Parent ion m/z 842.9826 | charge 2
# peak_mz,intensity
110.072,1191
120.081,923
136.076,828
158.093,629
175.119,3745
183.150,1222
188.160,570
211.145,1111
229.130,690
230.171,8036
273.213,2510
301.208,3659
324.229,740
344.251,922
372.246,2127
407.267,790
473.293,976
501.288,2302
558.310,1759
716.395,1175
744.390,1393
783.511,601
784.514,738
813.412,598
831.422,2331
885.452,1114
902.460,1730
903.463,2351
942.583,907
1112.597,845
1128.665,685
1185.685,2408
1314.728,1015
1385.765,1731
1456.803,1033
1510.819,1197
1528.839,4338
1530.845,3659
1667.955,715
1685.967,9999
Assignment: (tmt)-AAEGWSAPILTLAR (99%)
Modifications: a TMT 6/10/11-plex tag on the N-terminus; Monoisotopic mass: 1683.9511 Da; Precursor mass error: -0.3 ppm; Share of listed intensity explained: 49%; Bond coverage: 9 of 13; Protein: RUN and FYVE domain-containing protein 1 (RUFY1, Q96T51); Protein's organism: Homo sapiens
Peak annotations: whole tag = 230.171 | y1 = 175.119 | b1 = 301.208 | a1 = 273.213 | b6 = 831.422 | b3 = 501.288 | b2 = 372.246 | b4 = 558.310 | b7 = 902.460 | b5 = 744.390 | a5 = 716.395 | a3 = 473.293 | a2 = 344.251 | b9 = 1112.597 | internal PIL = 324.229 | y2-NH3 = 229.130 | y1-NH3 = 158.093 | y7 = 783.511 | b6-H2O = 813.412

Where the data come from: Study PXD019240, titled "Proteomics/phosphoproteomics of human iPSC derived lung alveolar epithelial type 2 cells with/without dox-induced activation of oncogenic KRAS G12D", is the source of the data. organism=Homo sapiens. Experimental condition: strain: iPSC line with NKX2-1 GFP and SFTPC tdTomato reporters; material: iPSC-derived alveolar epithelial type 2 cells; genotype: doxycycline-inducible KRAS G12D in AAVS1; extract: whole proteome; tmt mix: doxycycline vs vehicle. Proteolysis: trypsin. Which instrument? Q Exactive HF-X. Fragment m/z values are singly charged equivalents where a charge could be assigned, and as recorded otherwise.